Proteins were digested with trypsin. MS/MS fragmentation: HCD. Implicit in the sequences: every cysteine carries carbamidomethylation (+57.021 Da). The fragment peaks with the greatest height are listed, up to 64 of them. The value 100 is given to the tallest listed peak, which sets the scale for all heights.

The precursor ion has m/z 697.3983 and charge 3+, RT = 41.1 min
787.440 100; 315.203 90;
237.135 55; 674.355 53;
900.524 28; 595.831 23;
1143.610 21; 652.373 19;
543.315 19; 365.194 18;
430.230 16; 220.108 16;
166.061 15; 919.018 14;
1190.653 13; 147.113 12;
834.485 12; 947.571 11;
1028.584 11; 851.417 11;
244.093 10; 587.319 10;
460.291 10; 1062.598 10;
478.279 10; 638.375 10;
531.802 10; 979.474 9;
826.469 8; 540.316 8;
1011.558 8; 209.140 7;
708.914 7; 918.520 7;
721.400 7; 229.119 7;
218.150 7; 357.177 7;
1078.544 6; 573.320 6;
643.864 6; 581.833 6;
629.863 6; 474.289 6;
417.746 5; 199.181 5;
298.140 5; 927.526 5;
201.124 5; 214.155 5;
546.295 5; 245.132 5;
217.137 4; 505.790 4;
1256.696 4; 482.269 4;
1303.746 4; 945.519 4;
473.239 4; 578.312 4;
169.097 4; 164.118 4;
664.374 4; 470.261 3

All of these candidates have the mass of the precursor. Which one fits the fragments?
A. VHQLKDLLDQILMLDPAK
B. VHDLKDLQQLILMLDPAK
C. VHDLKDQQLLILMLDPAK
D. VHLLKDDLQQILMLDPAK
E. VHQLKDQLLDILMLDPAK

Answer: A, VHQLKDLLDQILMLDPAK.

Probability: 99%
Explained peaks: y(7) = 787.440, y(3) = 315.203, b(2) = 237.135, y(6) = 674.355, y(8) = 900.524, b(10)(2+) = 595.831, y(10) = 1143.610, b(11)(2+) = 652.373, y(5) = 543.315, b(3) = 365.194, y(4) = 430.230, y(16)-17(2+) = 919.018, b(10) = 1190.653, y(1) = 147.113, b(7) = 834.485, b(8) = 947.571, y(9) = 1028.584, int. DQ = 244.093, b(10)-17(2+) = 587.319, b(9) = 1062.598, b(4) = 478.279, b(9)(2+) = 531.802, y(9)-17 = 1011.558, a(2) = 209.140, b(12)(2+) = 708.914, y(16)-18(2+) = 918.520, b(6) = 721.400, int. DL = 229.119, y(2) = 218.150, int. LDQ = 357.177, b(11)-17(2+) = 643.864, b(8)(2+) = 474.289, b(7)(2+) = 417.746, y(16)(2+) = 927.526, y(2)-17 = 201.124, int. LM = 245.132, int. LM-28 = 217.137, y(9)-18(2+) = 505.790, y(11) = 1256.696, b(11) = 1303.746, int. PA = 169.097, y(17)(3+) = 664.374, int. LLDQ = 470.261